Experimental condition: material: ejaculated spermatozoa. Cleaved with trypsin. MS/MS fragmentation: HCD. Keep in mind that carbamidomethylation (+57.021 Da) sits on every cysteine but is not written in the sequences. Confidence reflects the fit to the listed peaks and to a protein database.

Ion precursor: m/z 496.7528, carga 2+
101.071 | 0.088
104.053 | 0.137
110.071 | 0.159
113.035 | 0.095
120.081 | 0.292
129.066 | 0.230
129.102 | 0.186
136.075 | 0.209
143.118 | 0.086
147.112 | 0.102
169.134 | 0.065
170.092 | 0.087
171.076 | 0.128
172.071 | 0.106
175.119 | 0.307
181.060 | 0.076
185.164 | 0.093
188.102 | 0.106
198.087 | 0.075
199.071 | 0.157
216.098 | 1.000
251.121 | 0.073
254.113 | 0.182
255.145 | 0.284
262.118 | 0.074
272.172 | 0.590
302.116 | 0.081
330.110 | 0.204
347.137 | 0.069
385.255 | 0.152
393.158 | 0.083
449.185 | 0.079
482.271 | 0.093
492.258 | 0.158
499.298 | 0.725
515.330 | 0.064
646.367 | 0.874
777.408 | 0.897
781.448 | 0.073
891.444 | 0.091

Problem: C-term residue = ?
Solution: Arginine, symbol R.

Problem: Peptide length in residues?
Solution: Its length is 8 residues.

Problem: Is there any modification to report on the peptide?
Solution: No modifications to list.

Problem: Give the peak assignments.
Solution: 175.119 (y1 +R), 272.172 (y2 +P), 385.255 (y3 +I), 499.298 (y4 +N), 646.367 (y5 +F), 777.408 (y6 +M), 891.444 (y7 +N), 216.098 (b2 +TN), 347.137 (b3 +M), 255.145 (y2-NH3), 482.271 (y4-NH3), 198.087 (b2-H2O), 199.071 (b2-NH3), 330.110 (b3-NH3), 188.102 (a2), 262.118 (FN internal), 393.158 (NMF internal), 104.053 (immonium M), 120.081 (immonium F)

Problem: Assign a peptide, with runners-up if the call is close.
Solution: TNMFNIPR (near certain)

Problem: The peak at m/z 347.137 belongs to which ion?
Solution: m/z 347.137 is identified as b3, representing the first 3 residues (TNM), charge 1+.

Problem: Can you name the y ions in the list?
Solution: y1, y2, y3, y4, y5, y6 and y7.